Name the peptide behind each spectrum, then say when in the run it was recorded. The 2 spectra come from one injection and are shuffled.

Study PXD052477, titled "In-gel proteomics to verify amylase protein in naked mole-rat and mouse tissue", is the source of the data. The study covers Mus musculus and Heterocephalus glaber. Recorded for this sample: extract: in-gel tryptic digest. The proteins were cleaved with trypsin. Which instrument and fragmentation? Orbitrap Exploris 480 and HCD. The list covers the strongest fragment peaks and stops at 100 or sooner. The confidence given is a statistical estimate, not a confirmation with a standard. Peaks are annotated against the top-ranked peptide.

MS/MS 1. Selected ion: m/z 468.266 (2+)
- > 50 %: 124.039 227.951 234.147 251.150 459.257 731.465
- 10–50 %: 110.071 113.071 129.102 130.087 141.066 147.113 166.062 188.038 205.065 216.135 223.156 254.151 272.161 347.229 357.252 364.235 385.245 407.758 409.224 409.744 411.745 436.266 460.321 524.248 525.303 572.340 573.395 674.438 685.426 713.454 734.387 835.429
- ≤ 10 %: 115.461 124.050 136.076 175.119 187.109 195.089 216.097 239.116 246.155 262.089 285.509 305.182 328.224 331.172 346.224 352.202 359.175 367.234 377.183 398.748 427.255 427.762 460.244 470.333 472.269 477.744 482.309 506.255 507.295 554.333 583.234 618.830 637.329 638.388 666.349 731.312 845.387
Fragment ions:
147.113  y1
234.147  y2
347.229  y3
460.321  y4
573.395  y5
674.438  y6
731.465  y7
205.065  b2
262.089  b3
129.102  y1-H2O
130.087  y1-NH3
216.135  y2-H2O
713.454  y7-H2O
141.066  b2-CH4SO
525.303  b6-CH4SO
638.388  b7-CH4SO
436.266  prec-CH4SO++
459.257  prec-H2O++
254.151  GTL-H2O internal
272.161  GTL internal
328.224  TLL internal
385.245  GTLL internal
Putative IDs:
* GM(ox)GTLLISK - secure, 99%
RT: 30.0 min

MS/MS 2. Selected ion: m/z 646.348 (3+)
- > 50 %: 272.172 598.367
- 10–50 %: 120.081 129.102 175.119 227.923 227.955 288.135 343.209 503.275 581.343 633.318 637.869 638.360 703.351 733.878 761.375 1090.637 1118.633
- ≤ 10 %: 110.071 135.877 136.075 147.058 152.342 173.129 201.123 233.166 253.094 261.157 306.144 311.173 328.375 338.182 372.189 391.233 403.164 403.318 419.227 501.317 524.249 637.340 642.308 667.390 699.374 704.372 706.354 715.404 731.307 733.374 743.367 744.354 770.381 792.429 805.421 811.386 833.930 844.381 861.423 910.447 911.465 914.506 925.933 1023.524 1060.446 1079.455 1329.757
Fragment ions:
175.119  y1
272.172  y2
715.404  y6
914.506  y8
201.123  b2
338.182  b3
524.249  b5
637.340  b6
811.386  b7
910.447  b8
1023.524  b9
703.351  b13-NH3++
173.129  a2
110.071  imm H
Putative IDs:
* SLHDALC(pam)VLAQTVKDPR - probable, 90%
RT: 45.5 min